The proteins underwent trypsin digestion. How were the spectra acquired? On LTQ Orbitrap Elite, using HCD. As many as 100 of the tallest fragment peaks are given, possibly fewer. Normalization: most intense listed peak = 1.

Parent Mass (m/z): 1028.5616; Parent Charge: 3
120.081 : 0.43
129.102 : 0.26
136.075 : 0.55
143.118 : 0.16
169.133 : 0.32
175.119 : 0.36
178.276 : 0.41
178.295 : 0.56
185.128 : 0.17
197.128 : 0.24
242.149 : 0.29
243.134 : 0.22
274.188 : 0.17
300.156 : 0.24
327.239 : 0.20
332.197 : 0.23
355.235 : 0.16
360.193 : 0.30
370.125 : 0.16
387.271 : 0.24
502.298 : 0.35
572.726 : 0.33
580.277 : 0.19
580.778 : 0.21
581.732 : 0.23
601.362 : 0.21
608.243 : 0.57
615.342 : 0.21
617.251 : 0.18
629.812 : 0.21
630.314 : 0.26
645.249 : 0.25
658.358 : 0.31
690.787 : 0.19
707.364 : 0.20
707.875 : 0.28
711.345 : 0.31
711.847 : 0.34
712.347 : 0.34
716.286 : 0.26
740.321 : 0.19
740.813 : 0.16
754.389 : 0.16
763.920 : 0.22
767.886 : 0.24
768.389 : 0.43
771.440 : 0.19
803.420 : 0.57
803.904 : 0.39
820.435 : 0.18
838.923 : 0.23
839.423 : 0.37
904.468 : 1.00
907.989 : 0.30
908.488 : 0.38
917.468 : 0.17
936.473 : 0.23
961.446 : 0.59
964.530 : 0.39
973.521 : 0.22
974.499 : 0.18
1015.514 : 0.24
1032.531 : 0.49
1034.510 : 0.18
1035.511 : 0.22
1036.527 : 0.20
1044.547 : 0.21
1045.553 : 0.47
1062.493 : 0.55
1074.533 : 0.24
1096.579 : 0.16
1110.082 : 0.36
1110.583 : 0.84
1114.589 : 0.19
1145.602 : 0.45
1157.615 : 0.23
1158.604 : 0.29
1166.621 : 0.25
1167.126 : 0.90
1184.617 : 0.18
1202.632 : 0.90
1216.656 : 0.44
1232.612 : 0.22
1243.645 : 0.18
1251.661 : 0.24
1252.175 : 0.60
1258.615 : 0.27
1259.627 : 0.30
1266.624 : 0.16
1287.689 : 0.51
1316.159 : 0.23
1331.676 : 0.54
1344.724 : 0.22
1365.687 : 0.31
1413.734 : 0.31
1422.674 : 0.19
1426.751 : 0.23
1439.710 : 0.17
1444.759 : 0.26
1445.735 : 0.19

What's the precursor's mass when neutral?
First m/z − 1.00728, then × 3: 3082.663 Da.

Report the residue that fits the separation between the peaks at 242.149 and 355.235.
Observed difference: 113.086. Matching residue: leucine or isoleucine (L/I). Residue mass: 113.084.

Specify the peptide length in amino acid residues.
Its length is 29 residues.

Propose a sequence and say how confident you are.
  IAGITAMLQQSLEGLLLEGLQTSDVDIVR: almost certain

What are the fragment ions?
904.468 -> y_8; 1202.632 -> y_11; 803.420 -> y_7; 1331.676 -> y_12; 1032.531 -> y_9; 1145.602 -> y_10; 175.119 -> y_1; 502.298 -> y_4; 1413.734 -> b_14; 658.358 -> b_7; 242.149 -> b_3; 1444.759 -> y_13; 387.271 -> y_3; 300.156 -> internal-LEG; 1426.751 -> y_13-H2O; 601.362 -> y_5; 327.239 -> a_4; 1114.589 -> b_11; 771.440 -> b_8; 1184.617 -> y_11-H2O; 185.128 -> b_2; 274.188 -> y_2; 1096.579 -> b_11-H2O; 355.235 -> b_4